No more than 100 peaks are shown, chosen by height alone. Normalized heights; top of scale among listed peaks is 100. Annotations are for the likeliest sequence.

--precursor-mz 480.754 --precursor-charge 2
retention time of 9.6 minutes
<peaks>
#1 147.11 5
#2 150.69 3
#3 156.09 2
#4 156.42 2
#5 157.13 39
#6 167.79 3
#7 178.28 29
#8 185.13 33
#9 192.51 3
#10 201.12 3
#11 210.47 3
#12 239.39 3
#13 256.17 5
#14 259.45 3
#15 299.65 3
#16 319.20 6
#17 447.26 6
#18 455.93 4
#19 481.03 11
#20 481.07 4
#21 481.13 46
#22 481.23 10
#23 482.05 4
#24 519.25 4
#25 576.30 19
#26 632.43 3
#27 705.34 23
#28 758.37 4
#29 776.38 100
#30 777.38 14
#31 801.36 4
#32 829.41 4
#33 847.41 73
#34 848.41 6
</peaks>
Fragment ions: 147.11 is y1, 157.13 is a2, 185.13 is b2, 201.12 is y2-NH3, 256.17 is b3, 319.20 is y3, 447.26 is y4, 576.30 is y5, 705.34 is y6, 758.37 is y7-H2O, 776.38 is y7, 777.38 is y7 M+1, 829.41 is y8-H2O, 847.41 is y8, 848.41 is y8 M+1
Best match: IAAEEQTAK (99%)
Formula: C40H69N11O16; Intensity explained: 70%; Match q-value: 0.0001; Observed mass: 959.493 Da; Order not shown by the fragments: T7-A8

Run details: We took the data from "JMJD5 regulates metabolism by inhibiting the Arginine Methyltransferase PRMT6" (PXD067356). Species listed for the study: Homo sapiens and Mus musculus. The study asks how the dioxygenase JMJD5 acts on its targets and identifies arginine hydroxylation of ISY1, which then inhibits PRMT6. These runs analyse ISY1 in the presence of wild-type or catalytically dead JMJD5, in triplicate, presumably to detect the JMJD5-dependent hydroxylation. Experimental condition: genotype: JMJD5 wild type. The peptides come from proteins digested with trypsin. Instrument: Orbitrap Fusion Lumos; fragmentation: HCD.